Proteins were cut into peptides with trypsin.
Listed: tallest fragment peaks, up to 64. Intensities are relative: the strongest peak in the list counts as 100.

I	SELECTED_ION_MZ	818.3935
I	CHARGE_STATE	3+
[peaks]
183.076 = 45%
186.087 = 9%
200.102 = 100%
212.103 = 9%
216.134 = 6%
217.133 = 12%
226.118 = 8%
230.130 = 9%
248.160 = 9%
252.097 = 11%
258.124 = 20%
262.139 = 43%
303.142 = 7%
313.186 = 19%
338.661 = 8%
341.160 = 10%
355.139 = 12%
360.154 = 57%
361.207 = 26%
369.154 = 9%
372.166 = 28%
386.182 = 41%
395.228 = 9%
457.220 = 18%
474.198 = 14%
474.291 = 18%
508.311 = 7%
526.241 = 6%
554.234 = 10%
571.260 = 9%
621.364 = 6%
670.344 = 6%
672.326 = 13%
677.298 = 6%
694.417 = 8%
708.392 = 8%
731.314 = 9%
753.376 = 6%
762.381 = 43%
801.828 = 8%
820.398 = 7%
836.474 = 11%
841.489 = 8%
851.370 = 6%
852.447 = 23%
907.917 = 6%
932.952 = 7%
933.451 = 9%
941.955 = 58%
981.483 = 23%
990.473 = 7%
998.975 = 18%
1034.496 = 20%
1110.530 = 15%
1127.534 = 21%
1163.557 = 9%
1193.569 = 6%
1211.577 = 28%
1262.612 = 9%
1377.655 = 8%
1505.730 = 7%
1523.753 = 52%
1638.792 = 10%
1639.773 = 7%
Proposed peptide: AQWANPFDPSKTEEGSSFLVDK (confidence 99%)
Modifications: none
Backbone bonds with an ion: 16 of 21
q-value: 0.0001
Order not shown by the fragments: A1-Q2, P6-F7, P9-S10, G15-S16, D21-K22
Explained peaks: y(2)+ 262.139, y(3)+ 361.207, y(4)+ 474.291, y(5)+ 621.364, y(6)+ 708.392, y(8)+ 852.447, y(9)+ 981.483, y(10)+ 1110.530, y(11)+ 1211.577, y(12)++ 670.344, y(14)+ 1523.753, y(14)++ 762.381, y(15)+ 1638.792, y(17)++ 941.955, y(18)++ 998.975, y(19)++ 1034.496, y(20)++ 1127.534, b(2)+ 200.102, b(3)+ 386.182, b(4)+ 457.220, b(5)+ 571.260, b(12)++ 672.326, y(11)-H2O+ 1193.569, y(14)-H2O++ 753.376, y(17)-H2O++ 932.952, b(2)-NH3+ 183.076, b(3)-NH3+ 369.154, b(5)-NH3+ 554.234, internal AN 186.087, internal NP 212.103, internal SK 216.134, internal WA-CO 230.130, internal WA 258.124, internal PSK 313.186, internal PFD 360.154, internal WAN 372.166, internal NPFD 474.198, y(17)-H2O++ 13C 933.451